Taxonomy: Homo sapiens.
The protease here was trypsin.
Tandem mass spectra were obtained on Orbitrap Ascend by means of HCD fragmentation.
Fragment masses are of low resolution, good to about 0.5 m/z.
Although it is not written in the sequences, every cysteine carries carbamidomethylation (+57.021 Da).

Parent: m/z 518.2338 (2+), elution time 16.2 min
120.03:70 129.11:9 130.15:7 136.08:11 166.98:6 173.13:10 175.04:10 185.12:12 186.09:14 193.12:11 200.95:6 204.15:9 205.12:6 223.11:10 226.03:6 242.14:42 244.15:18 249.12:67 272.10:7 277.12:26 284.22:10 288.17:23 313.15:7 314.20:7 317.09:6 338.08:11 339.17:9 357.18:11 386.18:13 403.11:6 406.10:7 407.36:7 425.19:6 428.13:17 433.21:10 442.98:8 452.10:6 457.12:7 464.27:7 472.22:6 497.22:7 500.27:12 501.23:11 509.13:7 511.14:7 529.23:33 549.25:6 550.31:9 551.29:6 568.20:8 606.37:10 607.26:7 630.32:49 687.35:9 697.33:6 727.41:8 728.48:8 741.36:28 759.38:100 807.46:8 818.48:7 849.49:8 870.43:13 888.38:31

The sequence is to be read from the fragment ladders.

Precursor (2+) at m/z 518.2338: neutral mass 1034.453 Da.

Here is the y series, read from the C-terminus and starting from water plus a proton (19.018):
y(n) 185.12: +166.10 = a stretch that the mass alone does not identify
y(n) 242.14: +57.02 = G
y(n) 357.18: +115.04 = D
y(n) 428.13: +70.95 = A
y(n) 529.23: +101.10 = T
y(n) 630.32: +101.09 = T
y(n) 759.38: +129.06 = E
y(n) 888.38: +129.00 = E
MH+ - last y ion: 147.08 = F

Take a proton (1.007) as the start and read the b series from the N-terminus:
b2 277.12: +276.11 = maybe E + F, or E + M(+15.99), or L/I + Y; order not shown
b3 406.10: +128.98 = E

What the steps support is FEETTADG[166.10]; they leave the rest open.

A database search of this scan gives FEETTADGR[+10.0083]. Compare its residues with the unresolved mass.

Gap 166.10 -> R[+10.0083] (166.109)
Total: 1034.454 Da calculated, 1034.453 Da from the precursor.

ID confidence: 0.99
Matched peaks: 185.12 -> y1, 242.14 -> y2, 249.12 -> a2, 277.12 -> b2, 357.18 -> y3, 406.10 -> b3, 428.13 -> y4, 529.23 -> y5, 630.32 -> y6, 741.36 -> y7-18, 759.38 -> y7, 888.38 -> y8